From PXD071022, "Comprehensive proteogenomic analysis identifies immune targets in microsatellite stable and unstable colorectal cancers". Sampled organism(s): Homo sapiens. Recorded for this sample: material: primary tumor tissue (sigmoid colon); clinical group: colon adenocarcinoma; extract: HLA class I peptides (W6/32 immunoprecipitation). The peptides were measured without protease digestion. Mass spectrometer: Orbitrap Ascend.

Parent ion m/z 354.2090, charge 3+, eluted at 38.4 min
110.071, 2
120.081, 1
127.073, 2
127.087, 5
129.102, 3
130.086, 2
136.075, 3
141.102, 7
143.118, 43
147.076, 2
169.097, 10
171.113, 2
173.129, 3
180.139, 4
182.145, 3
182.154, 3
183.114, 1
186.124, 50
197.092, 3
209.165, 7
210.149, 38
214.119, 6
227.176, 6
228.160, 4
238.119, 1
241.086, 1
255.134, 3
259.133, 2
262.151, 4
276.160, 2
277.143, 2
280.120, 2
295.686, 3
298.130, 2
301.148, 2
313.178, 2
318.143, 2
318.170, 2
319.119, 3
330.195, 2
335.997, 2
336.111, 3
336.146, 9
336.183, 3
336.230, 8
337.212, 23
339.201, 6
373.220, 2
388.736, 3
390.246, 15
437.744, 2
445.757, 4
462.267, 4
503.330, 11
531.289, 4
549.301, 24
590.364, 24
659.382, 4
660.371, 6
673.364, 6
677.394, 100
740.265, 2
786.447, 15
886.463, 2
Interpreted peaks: y1-H2O at 129.102, y1-NH3 at 130.086, a2 at 143.118, b2 at 171.113, int NV-CO at 186.124, int NV at 214.119, y5(2+) at 295.686, y6-H2O(2+) at 330.195, y6(2+) at 339.201, y3-NH3 at 373.220, y7(2+) at 388.736, y3 at 390.246, y8(2+) at 445.757, y4 at 503.330, y5 at 590.364, y6-H2O at 659.382, y6-NH3 at 660.371, y6 at 677.394
Call: GLNVSSISRK 99%
Mods: none | Elemental formula: C44H81N15O15 | Share of listed intensity explained: 54% | Protein: SAP domain-containing ribonucleoprotein (SARNP, P82979) | Protein positions: 158-167 | Protein's organism: Homo sapiens | Observed mass: 1059.605 Da | Residues whose order the peaks leave open: G1-L2, S8-K10